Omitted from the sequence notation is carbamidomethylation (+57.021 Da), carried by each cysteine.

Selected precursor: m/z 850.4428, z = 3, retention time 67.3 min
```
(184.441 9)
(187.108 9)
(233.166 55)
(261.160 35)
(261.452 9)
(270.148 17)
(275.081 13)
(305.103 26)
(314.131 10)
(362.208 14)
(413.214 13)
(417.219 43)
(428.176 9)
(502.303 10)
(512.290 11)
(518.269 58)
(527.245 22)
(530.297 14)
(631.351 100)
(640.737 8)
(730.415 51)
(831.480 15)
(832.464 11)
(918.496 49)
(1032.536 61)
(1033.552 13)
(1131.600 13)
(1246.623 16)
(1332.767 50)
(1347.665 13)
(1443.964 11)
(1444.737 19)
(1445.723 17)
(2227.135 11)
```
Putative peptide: FLTSVVALCNPTDVNSTVLTGNAR
Reliability: 0.99
PTMs: only the fixed ones | Calculated monoisotopic mass: 2548.2955 Da | Precursor error: +4.3 ppm | Intensity explained: 74% | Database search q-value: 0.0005 | Species: Sordaria macrospora | Residues whose order the peaks leave open: F1-L2, S4-N10, G21-R24
Annotated peaks: 187.11 = internal SV, 233.17 = a2, 261.16 = b2, 275.08 = internal CN, 314.13 = internal PTD, 362.21 = b3, 417.22 = y4, 428.18 = internal NPTD, 518.27 = y5, 527.25 = internal PTDVN, 530.30 = b5-H2O, 631.35 = y6, 730.42 = y7, 831.48 = y8, 918.50 = y9, 1032.54 = y10, 1131.60 = y11, 1246.62 = y12, 1347.67 = y13, 1444.74 = y14

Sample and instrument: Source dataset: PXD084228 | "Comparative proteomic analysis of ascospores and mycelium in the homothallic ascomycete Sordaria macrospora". The sample is from Sordaria macrospora. Sample conditions: genotype: wild type; medium: SWG medium. Protease for the digest: trypsin. Acquired on Q Exactive HF with HCD.